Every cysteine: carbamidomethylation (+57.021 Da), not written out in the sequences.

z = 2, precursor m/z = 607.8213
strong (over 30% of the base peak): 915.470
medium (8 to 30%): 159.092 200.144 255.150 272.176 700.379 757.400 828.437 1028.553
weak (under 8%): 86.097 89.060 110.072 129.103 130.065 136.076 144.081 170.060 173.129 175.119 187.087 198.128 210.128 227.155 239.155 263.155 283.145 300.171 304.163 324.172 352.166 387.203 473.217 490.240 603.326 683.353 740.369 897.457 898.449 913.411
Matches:
- WLSAGPLWER | 99%
Modified residues: none
Calculated monoisotopic mass: 1213.6244 Da
Precursor mass error: +3.0 ppm
Bonds covered: 9 of 9
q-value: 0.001
Residues whose order the peaks leave open: none
Marked peaks:
- 915.470: y8
- 272.176: a2
- 757.400: y6
- 159.092: Imm-W
- 1028.553: y9
- 828.437: y7
- 700.379: y5
- 86.097: Imm-L/I
- 175.119: y1
- 300.171: b2
- 490.240: y3
- 473.217: y3-NH3
- 740.369: y6-NH3
- 304.163: y2
- 603.326: y4
- 387.203: b3
- 683.353: y5-NH3
- 897.457: y8-H2O
- 898.449: y8-NH3

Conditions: Protease used: trypsin. Spectrometer: Q Exactive.